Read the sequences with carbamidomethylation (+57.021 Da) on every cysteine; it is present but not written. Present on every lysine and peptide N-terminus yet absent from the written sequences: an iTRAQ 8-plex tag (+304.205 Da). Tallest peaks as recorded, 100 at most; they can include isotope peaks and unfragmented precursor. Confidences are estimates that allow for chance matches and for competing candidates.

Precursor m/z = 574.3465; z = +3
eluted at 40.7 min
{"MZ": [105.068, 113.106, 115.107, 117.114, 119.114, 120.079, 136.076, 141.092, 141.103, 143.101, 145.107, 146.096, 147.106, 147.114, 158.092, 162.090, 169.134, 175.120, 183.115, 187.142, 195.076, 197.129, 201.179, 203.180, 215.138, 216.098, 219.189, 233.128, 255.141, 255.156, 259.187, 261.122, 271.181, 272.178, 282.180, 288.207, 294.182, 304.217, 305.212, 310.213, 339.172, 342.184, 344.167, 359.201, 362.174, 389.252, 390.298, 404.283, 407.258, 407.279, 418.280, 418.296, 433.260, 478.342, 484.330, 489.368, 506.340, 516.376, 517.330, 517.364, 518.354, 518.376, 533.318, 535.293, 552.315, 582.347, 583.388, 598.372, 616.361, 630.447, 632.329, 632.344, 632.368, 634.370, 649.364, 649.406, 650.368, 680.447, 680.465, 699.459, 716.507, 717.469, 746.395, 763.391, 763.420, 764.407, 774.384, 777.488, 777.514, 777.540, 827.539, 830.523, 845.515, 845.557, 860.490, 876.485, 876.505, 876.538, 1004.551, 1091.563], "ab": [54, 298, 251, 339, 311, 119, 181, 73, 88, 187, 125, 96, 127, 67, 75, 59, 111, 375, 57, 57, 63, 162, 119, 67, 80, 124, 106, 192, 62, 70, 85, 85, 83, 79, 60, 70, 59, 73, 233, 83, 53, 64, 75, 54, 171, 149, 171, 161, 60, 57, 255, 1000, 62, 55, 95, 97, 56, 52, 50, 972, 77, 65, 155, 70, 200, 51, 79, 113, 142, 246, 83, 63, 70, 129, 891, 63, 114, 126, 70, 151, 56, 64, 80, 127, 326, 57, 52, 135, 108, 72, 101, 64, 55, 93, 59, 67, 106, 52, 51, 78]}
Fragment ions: tag reporter (113.106) | tag reporter (115.107) | tag reporter (117.114) | tag reporter (119.114) | Y immonium (136.076) | y1-NH3 (158.092) | y1 (175.120) | int. TL-CO (187.142) | int. TL-H2O (197.129) | int. TL (215.138) | int. SQ (216.098) | int. PY-CO (233.128) | int. PY (261.122) | y2-NH3 (271.181) | y2 (288.207) | intact tag (305.212) | y3 (389.252) | a1 (390.298) | b1 (418.296) | a2 (489.368) | b2 (517.364) | y4-NH3 (535.293) | y4 (552.315) | b3 (630.447) | y5-NH3 (632.344) | y5 (649.364) | y5 13C (650.368) | b4-H2O (699.459) | b4 (717.469) | y6-NH3 (746.395) | y6 (763.420) | b5-H2O (827.539) | y7 (876.485) | y8 (1004.551) | y9 (1091.563)
Proposed peptide: IVISQLNPYTLR
Probability correct: 0.99
Mods: only the fixed ones; Molecular formula: C72[13C]7H133N20[15N]O21; Error: -0.8 ppm; Bond coverage: 11 of 11; Neutral mass: 1720.018 Da

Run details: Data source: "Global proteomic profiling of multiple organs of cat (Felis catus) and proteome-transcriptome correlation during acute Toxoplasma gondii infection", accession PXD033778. This sample is of Felis catus origin. Sample conditions: time: 7 days post-infection. Protease used: trypsin. Data acquired on TripleTOF 5600.